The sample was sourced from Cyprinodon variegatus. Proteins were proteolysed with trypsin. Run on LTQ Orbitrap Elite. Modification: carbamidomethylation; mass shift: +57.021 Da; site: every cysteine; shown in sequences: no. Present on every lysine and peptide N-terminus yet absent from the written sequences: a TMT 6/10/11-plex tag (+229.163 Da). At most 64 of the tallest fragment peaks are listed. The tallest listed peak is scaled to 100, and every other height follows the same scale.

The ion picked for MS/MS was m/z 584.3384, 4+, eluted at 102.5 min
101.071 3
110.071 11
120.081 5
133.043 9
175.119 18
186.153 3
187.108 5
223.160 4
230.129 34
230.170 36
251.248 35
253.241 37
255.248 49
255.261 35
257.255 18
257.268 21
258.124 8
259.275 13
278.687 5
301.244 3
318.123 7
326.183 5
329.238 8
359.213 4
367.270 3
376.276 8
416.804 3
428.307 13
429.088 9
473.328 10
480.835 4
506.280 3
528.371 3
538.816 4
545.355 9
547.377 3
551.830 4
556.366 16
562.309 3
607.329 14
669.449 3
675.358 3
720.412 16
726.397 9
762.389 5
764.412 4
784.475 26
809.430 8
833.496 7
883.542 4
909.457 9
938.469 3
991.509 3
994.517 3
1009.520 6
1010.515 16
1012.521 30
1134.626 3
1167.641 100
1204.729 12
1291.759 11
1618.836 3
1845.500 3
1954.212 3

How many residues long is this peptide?
A total of 14 residues.

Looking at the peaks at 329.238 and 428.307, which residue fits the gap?
The residue mass of valine (V) is 99.068, which matches the gap of 99.069.

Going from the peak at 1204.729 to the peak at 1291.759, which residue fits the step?
Difference 87.030, in line with serine (S) (residue mass 87.032).

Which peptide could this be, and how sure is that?
VVQLDVCSDEQVKK
Conf.: 0.99
Close rivals: none

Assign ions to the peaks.
ion	m/z
whole tag	230.17
b5	784.48
b3	556.37
b2	428.31
y6	1204.73
y7	1291.76
y5 2+	545.36
y8 2+	726.40
Imm-C(cam)	133.04
b1	329.24
y1	376.28
y4 2+	480.84
b6	883.54
a3	528.37
b4	669.45
Imm-Q	101.07
y3 2+	416.80
y2 2+	367.27
a1	301.24